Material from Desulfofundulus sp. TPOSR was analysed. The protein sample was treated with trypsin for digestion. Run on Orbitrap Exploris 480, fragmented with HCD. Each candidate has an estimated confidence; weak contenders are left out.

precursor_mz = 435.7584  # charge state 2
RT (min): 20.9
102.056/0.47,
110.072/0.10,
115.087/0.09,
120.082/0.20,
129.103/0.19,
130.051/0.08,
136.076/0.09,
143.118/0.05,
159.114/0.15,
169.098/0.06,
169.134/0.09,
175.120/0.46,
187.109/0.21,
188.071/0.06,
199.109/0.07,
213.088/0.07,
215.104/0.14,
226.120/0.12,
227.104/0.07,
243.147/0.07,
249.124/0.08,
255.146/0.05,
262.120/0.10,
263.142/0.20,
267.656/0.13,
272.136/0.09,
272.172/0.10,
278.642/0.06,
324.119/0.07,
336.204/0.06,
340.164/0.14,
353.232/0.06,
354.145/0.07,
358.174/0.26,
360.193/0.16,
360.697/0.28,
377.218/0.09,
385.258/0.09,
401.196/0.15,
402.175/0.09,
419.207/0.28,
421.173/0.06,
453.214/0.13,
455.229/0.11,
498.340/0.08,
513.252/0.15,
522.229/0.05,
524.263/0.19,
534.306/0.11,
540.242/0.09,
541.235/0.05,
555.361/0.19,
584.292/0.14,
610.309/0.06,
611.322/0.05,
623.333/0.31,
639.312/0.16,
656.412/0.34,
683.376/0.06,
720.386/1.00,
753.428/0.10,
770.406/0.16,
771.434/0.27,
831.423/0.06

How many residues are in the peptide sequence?
It contains 8 residues.

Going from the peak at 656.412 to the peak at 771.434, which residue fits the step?
They sit 115.022 apart, and that matches aspartate (D) (residue mass 115.027).

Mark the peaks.
175.120,y1+ +R
272.172,y2+ +P
385.258,y3+ +L
498.340,y4+ +L
555.361,y5+ +G
656.412,y6+ +T
771.434,y7+ +D
215.104,b2+ +VD
255.146,y2-NH3+
753.428,y7-H2O+
377.218,y7-H2O++
187.109,a2+

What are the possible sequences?
- VDTGLLPR | almost certain, 99%